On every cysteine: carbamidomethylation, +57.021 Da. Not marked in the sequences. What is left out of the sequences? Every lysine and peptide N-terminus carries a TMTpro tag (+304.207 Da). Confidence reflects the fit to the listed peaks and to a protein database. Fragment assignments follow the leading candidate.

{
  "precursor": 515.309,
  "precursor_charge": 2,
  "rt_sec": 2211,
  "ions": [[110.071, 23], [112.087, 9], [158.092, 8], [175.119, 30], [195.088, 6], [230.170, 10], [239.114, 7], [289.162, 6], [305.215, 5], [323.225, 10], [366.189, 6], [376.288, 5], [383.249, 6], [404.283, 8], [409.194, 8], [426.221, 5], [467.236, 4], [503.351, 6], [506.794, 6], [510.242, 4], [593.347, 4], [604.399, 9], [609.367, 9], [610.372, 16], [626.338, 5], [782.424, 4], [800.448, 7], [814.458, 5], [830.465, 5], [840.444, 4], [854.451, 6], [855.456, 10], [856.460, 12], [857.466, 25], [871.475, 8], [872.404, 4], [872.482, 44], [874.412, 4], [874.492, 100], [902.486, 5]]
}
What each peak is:
175.119 y_1+ +R
289.162 y_3+ +GG
426.221 y_4+ +H
626.338 y_6+ +VT
404.283 b_1+ +V
503.351 b_2+ +V
604.399 b_3+ +T
158.092 y_1-NH3+
409.194 y_4-NH3+
510.242 y_5-NH3+
376.288 a_1+
506.794 prec-NH3++
110.071 imm H
112.087 imm R-NH3
305.215 whole tag
Potential peptides:
* VVTHGGR, 0.98
Modifications: only the fixed ones; Molecular formula: C38[13C]7H77N13[15N]2O12; Intensity explained: 30%; Backbone bonds with an ion: 5 of 6; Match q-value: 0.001; Protein match: Trifunctional purine biosynthetic protein adenosine-3 (GART, P22102); Protein positions: 379-385; Protein's organism: Homo sapiens

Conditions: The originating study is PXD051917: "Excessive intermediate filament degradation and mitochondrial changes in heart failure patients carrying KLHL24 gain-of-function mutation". Derived from Homo sapiens. The proteins underwent trypsin digestion. Spectra from Orbitrap Exploris 480, fragmentation method HCD.